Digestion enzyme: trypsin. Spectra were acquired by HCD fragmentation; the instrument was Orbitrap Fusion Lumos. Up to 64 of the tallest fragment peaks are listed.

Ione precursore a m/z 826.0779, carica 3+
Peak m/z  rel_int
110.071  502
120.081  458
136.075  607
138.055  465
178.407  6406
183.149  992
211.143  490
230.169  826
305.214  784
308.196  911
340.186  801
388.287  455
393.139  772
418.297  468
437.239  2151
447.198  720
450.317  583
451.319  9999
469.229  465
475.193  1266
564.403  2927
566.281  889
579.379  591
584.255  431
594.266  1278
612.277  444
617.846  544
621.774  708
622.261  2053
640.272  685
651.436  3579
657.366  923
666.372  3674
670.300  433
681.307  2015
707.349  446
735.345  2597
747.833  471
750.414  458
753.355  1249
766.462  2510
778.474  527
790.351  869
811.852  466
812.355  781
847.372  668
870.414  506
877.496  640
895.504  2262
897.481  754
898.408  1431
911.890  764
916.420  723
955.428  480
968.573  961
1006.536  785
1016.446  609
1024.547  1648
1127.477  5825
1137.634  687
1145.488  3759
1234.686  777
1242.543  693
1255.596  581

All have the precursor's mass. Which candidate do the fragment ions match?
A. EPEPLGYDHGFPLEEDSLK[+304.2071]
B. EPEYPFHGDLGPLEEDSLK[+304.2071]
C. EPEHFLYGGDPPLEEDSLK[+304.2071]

Choice C, EPEHFLYGGDPPLEEDSLK[+304.2071]. b and y ions matched in the spectrum: 13 for A, 12 for B and 17 for C.

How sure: almost certain
Peak identities: 451.319 = y1, 1127.477 = b10-H2O, 1145.488 = b10, 666.372 = y9 2+, 651.436 = y3, 564.403 = y2, 735.345 = b6-H2O, 766.462 = y4, 895.504 = y5, 437.239 = int PPLE, 622.261 = b5-H2O, 681.307 = int PPLEED, 1024.547 = y6, 898.408 = b7-H2O, 475.193 = b4-H2O, 753.355 = b6, 183.149 = int PL-CO, 657.366 = y9-H2O 2+, 308.196 = int PPL, 566.281 = int PPLEE, 340.186 = int PLE, 1006.536 = y6-H2O, 305.214 = tag ion, 1234.686 = y8, 393.139 = int YGGD, 916.420 = b7, 621.774 = b11 2+, 1242.543 = b11, 1137.634 = y7, 640.272 = b5, 877.496 = y5-H2O, 136.075 = Imm-Y, 617.846 = y8 2+, 110.071 = Imm-H, 211.143 = int PL, 955.428 = b8-H2O, 469.229 = int PLEE, 120.081 = Imm-F, 612.277 = a5, 670.300 = b12 2+, 584.255 = int PLEED